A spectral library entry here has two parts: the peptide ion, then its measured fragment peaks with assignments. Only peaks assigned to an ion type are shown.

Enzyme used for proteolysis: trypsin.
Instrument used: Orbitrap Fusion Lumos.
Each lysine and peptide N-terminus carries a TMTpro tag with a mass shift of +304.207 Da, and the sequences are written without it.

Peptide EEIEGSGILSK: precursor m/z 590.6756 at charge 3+
305.214 16.4 "tag ion"
434.257 9.1 "b1"
451.319 57.5 "y1"
538.351 100.0 "y2"
563.299 39.0 "b2"
648.392 6.5 "a3"
651.435 60.2 "y3"
658.375 5.5 "b3-H2O"
660.366 9.1 "y10-NH3++"
676.382 41.2 "b3"
805.426 20.6 "b4"
862.445 11.4 "b5"
949.476 13.3 "b6"
988.489 18.4 "b7-H2O"
1006.500 74.6 "b7"
1119.584 12.2 "b8"
Match confidence: high

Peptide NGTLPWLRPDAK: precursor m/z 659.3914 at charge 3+
305.214 21.3 "tag ion"
419.257 9.7 "b1"
451.320 100.0 "y1"
522.357 32.1 "y2"
577.327 18.4 "b3"
690.410 30.3 "b4"
727.906 21.5 "b10++"
734.437 31.4 "y4"
873.506 11.3 "y5-NH3"
1286.752 11.4 "y8"
1287.756 11.6 "y8 M+1"
Match confidence: high

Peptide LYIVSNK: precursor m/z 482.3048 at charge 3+
202.082 1.9 "SN internal"
305.214 14.1 "tag ion"
390.303 5.6 "a1"
418.298 40.6 "b1"
451.319 22.9 "y1"
548.335 6.7 "y2-NH3"
553.366 9.1 "a2"
565.362 16.4 "y2"
581.361 100.0 "b2"
635.365 4.9 "y3-NH3"
652.394 35.4 "y3"
666.450 10.7 "a3"
694.445 62.7 "b3"
751.461 5.4 "y4"
793.513 5.0 "b4"
Match confidence: high